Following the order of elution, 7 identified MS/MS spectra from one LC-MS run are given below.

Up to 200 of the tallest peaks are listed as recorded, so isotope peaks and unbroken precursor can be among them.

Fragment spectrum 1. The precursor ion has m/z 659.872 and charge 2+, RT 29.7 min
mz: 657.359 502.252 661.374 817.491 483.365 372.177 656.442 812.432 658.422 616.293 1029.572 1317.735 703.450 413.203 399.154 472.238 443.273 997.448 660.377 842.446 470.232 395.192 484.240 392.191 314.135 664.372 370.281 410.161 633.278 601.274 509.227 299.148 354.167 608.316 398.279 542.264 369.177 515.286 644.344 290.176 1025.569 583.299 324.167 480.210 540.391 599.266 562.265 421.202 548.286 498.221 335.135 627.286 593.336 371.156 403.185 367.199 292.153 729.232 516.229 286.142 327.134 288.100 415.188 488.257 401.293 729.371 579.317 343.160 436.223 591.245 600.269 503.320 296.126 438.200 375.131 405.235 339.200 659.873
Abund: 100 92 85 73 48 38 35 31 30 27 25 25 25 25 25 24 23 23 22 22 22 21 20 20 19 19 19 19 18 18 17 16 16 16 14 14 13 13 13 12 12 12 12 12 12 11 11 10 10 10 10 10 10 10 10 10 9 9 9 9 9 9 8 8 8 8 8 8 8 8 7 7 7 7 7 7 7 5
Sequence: IKKIGYNPDTVA (very strong)
Molecular formula: C60H99N15O18 | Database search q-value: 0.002
Peak annotations: internal PDT-H2O = 296.126, internal PDT = 314.135, internal GYN = 335.135, b3 = 370.281, internal PDTV = 413.203, b4 = 483.365, y5-H2O = 484.240, y5 = 502.252, b9++ = 515.286, b5 = 540.391, y6-NH3 = 599.266, y6-NH3 isotope = 600.269, y6 = 616.293, precursor++ = 659.873, b6 = 703.450, b7 = 817.491, b9 = 1029.572

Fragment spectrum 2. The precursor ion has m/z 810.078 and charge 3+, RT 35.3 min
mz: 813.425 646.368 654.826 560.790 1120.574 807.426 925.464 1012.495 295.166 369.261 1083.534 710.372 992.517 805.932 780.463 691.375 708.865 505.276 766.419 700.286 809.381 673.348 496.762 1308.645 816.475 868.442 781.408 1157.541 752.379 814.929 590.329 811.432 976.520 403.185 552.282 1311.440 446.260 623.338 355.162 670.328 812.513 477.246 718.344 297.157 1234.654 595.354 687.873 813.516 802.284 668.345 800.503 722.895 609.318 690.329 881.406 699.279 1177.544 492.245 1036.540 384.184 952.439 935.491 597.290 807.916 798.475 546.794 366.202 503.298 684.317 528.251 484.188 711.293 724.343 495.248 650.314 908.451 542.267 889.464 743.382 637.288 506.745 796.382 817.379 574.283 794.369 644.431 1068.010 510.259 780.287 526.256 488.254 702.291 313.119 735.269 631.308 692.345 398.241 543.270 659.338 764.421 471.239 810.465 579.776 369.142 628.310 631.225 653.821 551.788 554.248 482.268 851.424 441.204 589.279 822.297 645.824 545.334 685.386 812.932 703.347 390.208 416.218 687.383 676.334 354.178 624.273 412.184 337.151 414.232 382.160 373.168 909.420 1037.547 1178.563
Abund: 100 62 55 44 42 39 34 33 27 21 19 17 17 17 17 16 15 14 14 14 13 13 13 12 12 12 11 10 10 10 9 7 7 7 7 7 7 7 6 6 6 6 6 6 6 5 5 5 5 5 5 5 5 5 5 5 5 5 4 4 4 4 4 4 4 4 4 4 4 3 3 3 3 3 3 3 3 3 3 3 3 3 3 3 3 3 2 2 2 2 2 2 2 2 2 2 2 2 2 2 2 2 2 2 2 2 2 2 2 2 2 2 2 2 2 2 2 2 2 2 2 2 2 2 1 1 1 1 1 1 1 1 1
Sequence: IVRPENGPEQPQASGSASKEAYI (very strong)
Molecular formula: C104H166N30O37 | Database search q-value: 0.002
Peak annotations: y2 = 295.166, internal PQA = 297.157, internal PEQ-H2O = 337.151, internal QPQ = 354.178, internal PEQ = 355.162, y3 = 366.202, b3 = 369.261, internal GPEQ = 412.184, internal KEAY = 492.245, y4 = 495.248, b9++ = 496.762, y11++ = 542.267, b10-H2O++ = 551.788, b10-NH3++ = 552.282, b10++ = 560.790, b5 = 595.354, y12-H2O++ = 597.290, b11++ = 609.318, y5 = 623.338, y13-H2O++ = 645.824, y13++ = 654.826, b12++ = 673.348, b13++ = 708.865, y6 = 710.372, b14-H2O++ = 743.382, b14++ = 752.379, b7 = 766.419, y7 = 781.408, y8 = 868.442, y9 = 925.464, b9 = 992.517, y10 = 1012.495, y11 = 1083.534, b10 = 1120.574, y13 = 1308.645

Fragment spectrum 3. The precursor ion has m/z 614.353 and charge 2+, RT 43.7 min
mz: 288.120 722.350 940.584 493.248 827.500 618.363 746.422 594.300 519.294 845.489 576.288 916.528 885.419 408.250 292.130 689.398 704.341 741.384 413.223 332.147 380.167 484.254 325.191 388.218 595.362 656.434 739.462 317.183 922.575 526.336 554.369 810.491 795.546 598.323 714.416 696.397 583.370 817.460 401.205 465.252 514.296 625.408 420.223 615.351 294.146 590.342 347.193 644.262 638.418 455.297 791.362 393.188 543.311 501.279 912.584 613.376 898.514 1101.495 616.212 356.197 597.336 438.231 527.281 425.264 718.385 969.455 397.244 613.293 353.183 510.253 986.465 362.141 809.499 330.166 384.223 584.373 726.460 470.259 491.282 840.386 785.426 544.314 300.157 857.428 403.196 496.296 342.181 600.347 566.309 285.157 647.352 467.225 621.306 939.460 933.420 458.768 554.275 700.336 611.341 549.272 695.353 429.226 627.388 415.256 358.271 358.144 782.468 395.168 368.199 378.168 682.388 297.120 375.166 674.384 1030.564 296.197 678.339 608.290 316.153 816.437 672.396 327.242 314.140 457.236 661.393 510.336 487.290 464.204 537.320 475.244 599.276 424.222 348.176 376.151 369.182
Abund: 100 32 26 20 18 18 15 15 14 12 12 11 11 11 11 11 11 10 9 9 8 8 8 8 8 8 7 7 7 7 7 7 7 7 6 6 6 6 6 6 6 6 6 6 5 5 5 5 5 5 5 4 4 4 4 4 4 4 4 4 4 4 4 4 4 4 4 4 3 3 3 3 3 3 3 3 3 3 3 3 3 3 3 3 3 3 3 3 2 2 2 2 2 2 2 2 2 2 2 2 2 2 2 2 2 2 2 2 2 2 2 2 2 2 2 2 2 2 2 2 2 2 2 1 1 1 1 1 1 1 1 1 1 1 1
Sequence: AGGVKTVTLIPGD (strong)
Molecular formula: C54H94N14O18 | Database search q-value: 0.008
Peak annotations: b4 = 285.157, y3 = 288.120, y4 = 401.205, internal TVTL = 415.256, b6 = 514.296, b7-H2O = 595.362, b8 = 714.416, b9 = 827.500, a10 = 912.584, b10-H2O = 922.575, b10 = 940.584

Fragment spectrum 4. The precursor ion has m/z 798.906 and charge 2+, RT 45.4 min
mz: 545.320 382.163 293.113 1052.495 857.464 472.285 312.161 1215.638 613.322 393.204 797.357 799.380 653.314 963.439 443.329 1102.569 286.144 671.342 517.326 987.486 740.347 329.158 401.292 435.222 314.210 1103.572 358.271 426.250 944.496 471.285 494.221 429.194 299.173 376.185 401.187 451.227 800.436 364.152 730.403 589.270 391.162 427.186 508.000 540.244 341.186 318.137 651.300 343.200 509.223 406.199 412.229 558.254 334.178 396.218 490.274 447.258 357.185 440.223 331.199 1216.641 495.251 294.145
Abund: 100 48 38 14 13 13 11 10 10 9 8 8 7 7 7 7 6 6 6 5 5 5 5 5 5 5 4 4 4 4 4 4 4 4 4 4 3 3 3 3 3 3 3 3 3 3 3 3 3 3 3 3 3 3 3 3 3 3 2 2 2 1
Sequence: FRAAVPSGASTGIYEA (strong)
Molecular formula: C71H109N19O23 | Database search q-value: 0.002
Peak annotations: internal YE = 293.113, internal GIY = 334.178, y3-H2O = 364.152, y3 = 382.163, internal IYE = 406.199, internal TGIY = 435.222, y4 = 495.251, a5 = 517.326, b5 = 545.320, y6 = 653.314, y7 = 740.347, b9 = 857.464, b10 = 944.496, y11 = 1052.495, b12 = 1102.569, b12 isotope = 1103.572, b13 = 1215.638, b13 isotope = 1216.641

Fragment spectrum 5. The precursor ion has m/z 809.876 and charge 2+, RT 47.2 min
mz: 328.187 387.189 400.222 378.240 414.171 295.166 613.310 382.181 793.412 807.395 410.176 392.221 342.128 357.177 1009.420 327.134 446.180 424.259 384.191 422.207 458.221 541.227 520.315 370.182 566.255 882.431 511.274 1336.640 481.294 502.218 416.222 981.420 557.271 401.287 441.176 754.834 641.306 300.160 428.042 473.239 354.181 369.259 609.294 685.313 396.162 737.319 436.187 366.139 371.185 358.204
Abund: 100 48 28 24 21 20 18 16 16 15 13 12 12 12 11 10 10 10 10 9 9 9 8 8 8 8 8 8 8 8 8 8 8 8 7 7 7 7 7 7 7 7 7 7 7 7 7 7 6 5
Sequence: IVDPNVDEHSVMTY (strong)
Molecular formula: C70H107N17O25S | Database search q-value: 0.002
Peak annotations: internal DPN = 327.134, b3 = 328.187, y3-H2O = 396.162, y3 = 414.171, y6 = 737.319, b8 = 882.431, y8 = 981.420, b12 = 1336.640

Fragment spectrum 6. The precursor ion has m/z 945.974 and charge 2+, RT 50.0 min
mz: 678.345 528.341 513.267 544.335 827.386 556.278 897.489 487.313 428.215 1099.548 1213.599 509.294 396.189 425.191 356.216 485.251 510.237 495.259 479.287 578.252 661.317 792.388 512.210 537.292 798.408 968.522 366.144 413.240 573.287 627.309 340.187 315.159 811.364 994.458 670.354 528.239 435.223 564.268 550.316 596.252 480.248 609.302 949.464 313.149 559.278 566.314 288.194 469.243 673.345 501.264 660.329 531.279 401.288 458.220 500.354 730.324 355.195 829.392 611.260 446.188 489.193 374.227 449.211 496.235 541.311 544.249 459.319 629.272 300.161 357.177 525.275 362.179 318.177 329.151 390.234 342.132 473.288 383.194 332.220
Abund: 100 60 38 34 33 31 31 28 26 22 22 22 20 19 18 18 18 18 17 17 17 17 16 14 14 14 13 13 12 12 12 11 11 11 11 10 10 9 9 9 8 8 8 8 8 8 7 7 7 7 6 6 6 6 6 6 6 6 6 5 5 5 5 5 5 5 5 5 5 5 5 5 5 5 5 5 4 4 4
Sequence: IGDAAKNQVAMNPTNTVF (very strong)
Molecular formula: C81H131N23O27S | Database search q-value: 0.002
Peak annotations: internal NPT = 313.149, b4 = 357.177, b5 = 428.215, y4 = 480.248, internal PTNTV = 513.267, y5-NH3 = 564.268, y6-H2O = 660.329, y6-NH3 = 661.317, b7 = 670.354, y6 = 678.345, y7 = 792.388, b8 = 798.408, b9 = 897.489, b10 = 968.522, y9 = 994.458, b11 = 1099.548, b12 = 1213.599

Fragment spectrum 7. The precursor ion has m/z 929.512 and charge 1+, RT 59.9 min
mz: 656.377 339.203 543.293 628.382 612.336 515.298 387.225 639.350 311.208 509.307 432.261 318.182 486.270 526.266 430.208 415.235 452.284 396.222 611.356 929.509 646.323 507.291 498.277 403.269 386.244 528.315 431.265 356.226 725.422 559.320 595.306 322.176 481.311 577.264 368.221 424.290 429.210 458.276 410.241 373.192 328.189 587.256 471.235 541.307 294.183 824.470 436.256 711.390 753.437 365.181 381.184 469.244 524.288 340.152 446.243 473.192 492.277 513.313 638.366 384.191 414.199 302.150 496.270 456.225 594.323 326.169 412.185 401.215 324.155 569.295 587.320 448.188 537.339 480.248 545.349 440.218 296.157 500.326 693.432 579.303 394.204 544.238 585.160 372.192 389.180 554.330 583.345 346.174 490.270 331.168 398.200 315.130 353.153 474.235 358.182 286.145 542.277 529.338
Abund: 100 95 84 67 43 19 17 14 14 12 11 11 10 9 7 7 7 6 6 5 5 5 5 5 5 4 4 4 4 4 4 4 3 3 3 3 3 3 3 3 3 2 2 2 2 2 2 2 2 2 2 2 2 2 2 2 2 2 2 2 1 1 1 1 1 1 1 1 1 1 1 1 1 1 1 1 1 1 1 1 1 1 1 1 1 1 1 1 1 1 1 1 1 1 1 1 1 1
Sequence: FGLPQIPAS (strong)
Molecular formula: C44H68N10O12 | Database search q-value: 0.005
Peak annotations: b3 = 318.182, internal LPQ = 339.203, y4 = 387.225, internal GLPQ = 396.222, internal QIPA = 410.241, b4 = 415.235, internal PQIP = 436.256, internal PQIPA = 507.291, a5 = 515.298, b5-NH3 = 526.266, b5 = 543.293, y6-H2O = 594.323, y6-NH3 = 595.306, y6 = 612.336, a6 = 628.382, b6-H2O = 638.366, b6-NH3 = 639.350, b6 = 656.377, y7 = 725.422, b7 = 753.437, b8 = 824.470, precursor = 929.509

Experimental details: The biological source of the sample is Camelus dromedarius. Recorded for this sample: run type: fraction series; material: supraoptic nucleus; setting: winter; extract: aqueous 2,5-dihydroxybenzoic acid extract, C18 HPLC fraction. The workflow contained no protease digestion step. The spectra were recorded on impact HD.